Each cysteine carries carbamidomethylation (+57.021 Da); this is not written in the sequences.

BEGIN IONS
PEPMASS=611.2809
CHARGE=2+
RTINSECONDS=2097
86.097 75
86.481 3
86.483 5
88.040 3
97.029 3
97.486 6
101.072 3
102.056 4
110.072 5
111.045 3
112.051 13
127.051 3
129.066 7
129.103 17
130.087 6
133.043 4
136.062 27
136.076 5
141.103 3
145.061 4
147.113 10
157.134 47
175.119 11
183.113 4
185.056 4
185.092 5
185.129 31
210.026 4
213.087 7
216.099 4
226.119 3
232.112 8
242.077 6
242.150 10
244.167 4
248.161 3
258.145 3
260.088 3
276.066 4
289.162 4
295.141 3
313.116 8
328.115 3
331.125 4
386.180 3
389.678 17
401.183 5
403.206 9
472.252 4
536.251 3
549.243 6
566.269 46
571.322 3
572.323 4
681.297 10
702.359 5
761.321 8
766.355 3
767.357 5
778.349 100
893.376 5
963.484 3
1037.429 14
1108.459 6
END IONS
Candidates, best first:
1) LAGSDPDYNNR [99%]
Elemental formula: C50H76N16O20; Precursor mass error: +4.1 ppm; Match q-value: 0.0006
Labelled peaks: 86.097 = imm L/I | 88.040 = imm D | 101.072 = int. AG-CO | 127.051 = int. GS-H2O | 129.066 = int. AG | 136.076 = imm Y | 145.061 = int. GS | 157.134 = a2 | 175.119 = y1 | 185.092 = int. DP-CO | 185.129 = b2 | 213.087 = int. DP | 216.099 = int. AGS | 242.077 = int. GSD-H2O | 242.150 = b3 | 260.088 = int. GSD | 289.162 = y2 | 328.115 = int. DPD | 331.125 = int. AGSD | 386.180 = y3-NH3 | 389.678 = y6++ | 403.206 = y3 | 549.243 = y4-NH3 | 566.269 = y4 | 681.297 = y5 | 761.321 = y6-NH3 | 778.349 = y6 | 893.376 = y7 | 1037.429 = y9 | 1108.459 = y10

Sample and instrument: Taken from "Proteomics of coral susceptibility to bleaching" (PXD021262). Sample details: organism: Montipora capitata; material: coral tissue and skeletal matrix. enzyme=trypsin. Instrument: Q Exactive; fragmentation: HCD.